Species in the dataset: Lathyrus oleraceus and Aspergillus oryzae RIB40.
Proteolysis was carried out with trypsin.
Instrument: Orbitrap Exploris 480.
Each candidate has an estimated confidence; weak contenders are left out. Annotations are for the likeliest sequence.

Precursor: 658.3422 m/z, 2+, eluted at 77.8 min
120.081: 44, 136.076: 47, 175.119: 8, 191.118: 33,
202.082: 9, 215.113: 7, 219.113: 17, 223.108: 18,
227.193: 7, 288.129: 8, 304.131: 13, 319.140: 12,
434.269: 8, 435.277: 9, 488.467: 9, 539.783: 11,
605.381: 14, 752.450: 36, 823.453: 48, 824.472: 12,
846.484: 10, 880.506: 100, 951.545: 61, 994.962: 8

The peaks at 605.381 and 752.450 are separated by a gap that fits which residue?
The gap amounts to 147.069; the matching residue is phenylalanine (F) at residue mass 147.068.

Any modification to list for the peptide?
The answer is no.

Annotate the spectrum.
120.081: immonium F
136.076: immonium Y
175.119: y1
191.118: int AF-28
202.082: b3
219.113: int AF
435.277: y3
605.381: y5
752.450: y6
880.506: y8
951.545: y9

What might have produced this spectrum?
GGSYAGAFVAFLR [99%]

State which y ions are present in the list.
y1, y3, y5, y6, y8 and y9.

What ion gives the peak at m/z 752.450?
That's y6 at m/z 752.450, in other words the last 6 residues (FVAFLR), charge 1+.

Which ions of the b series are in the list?
b3.

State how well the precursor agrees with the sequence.
The calculated m/z is 658.3433, so the error is -1.7 ppm.